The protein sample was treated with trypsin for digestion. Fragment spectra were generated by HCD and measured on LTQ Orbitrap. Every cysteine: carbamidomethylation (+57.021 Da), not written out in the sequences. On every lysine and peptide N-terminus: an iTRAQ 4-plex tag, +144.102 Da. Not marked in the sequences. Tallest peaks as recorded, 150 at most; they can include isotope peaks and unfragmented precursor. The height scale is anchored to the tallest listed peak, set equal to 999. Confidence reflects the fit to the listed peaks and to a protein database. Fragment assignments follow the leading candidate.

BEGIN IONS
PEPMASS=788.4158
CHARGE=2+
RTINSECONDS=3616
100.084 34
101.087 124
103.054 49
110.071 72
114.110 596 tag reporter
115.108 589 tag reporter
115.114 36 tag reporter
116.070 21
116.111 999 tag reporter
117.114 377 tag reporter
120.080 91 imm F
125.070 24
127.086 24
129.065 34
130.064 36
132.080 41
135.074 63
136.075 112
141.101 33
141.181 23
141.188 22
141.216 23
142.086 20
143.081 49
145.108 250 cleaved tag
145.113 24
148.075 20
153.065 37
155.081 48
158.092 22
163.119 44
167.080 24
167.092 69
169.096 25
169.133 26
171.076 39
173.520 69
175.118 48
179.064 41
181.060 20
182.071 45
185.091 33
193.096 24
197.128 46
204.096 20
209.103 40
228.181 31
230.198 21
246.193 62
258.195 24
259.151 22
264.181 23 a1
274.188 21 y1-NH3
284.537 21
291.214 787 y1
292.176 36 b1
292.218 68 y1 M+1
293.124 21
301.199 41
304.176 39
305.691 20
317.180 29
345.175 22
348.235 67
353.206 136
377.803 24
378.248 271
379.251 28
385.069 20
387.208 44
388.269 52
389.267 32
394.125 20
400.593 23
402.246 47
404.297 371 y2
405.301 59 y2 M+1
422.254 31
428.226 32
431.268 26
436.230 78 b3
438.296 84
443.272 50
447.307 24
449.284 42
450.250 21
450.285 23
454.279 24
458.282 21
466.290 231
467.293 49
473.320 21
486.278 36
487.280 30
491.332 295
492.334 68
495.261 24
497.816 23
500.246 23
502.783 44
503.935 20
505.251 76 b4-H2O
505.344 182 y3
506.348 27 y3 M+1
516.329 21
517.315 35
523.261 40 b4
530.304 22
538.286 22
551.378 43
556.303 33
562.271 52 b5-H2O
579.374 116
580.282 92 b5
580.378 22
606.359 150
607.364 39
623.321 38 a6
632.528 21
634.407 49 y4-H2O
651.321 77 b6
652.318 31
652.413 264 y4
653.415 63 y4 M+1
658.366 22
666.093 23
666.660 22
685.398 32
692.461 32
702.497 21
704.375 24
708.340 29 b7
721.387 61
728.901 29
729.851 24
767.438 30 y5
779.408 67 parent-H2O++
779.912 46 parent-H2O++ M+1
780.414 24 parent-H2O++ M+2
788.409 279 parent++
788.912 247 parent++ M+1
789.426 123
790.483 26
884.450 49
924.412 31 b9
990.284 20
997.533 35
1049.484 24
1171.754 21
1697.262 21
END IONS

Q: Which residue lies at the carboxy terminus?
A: Lysine, i.e. K.

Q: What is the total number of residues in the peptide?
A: 13 residues.

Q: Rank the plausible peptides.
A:
1. FSGSGAGTDFTLK: 99%

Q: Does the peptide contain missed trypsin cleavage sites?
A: No.